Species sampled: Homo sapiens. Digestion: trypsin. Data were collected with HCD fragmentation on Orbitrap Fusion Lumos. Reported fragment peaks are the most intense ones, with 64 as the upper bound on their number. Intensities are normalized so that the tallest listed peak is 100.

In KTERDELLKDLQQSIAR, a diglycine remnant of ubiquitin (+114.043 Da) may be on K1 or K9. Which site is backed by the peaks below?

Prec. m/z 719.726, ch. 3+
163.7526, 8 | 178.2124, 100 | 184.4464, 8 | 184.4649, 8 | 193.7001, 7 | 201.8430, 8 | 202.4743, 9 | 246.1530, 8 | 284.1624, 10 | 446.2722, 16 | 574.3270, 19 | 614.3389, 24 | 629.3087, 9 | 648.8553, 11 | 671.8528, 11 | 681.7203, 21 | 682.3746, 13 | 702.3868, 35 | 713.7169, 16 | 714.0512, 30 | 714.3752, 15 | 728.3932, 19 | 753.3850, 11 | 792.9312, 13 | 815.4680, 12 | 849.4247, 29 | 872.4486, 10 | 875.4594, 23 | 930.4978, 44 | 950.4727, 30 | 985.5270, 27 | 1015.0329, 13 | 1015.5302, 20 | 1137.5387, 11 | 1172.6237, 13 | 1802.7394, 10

The assignment to K9 agrees with b8 at 985.5270, y16++ at 1015.0329 and y9 at 1172.6237, while the assignment to K1 does not. The modified site is K9, giving KTERDELLK[GG]DLQQSIAR.

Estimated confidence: very high, 99%
Peak identities: y2 = 246.1530, y4 = 446.2722, y5 = 574.3270, b9++ = 614.3389, b10++ = 671.8528, y6 = 702.3868, prec-H2O+++ = 713.7169, prec-NH3+++ = 714.0512, b11++ = 728.3932, y7 = 815.4680, b7 = 872.4486, y8 = 930.4978, b8 = 985.5270, y16++ = 1015.0329, y16++ iso1 = 1015.5302, y9 = 1172.6237